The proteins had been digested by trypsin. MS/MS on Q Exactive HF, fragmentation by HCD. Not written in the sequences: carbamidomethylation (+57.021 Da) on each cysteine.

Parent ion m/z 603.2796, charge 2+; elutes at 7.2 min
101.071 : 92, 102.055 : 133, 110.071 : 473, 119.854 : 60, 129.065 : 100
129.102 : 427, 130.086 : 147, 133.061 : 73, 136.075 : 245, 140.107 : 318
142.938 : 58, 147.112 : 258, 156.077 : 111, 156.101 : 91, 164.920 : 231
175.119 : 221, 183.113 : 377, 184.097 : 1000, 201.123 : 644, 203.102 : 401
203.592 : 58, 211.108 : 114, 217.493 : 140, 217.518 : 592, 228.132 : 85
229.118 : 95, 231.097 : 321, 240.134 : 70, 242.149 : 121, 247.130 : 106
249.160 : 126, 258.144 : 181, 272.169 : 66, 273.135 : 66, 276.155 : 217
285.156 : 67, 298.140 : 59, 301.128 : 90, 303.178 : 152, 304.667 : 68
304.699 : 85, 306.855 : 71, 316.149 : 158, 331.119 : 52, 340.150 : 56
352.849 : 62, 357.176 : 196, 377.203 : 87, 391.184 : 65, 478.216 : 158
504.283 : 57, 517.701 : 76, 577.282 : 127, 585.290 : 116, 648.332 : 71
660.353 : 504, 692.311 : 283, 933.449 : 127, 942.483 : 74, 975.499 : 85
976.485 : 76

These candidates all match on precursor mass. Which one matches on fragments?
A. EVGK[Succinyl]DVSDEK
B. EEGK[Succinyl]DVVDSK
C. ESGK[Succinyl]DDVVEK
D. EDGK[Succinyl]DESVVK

A, i.e. EVGK[Succinyl]DVSDEK. For the b and y ions, the match counts are 7 for A, 1 for B, 2 for C and 1 for D.

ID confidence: secure, 99%
Peak annotations: {"102.06": "a1", "129.10": "y1-18", "130.09": "y1-17", "147.11": "y1", "201.12": "a2", "211.11": "b2-18", "229.12": "b2", "258.14": "a3", "276.16": "y2", "391.18": "y3", "478.22": "y4", "577.28": "y5", "692.31": "y6"}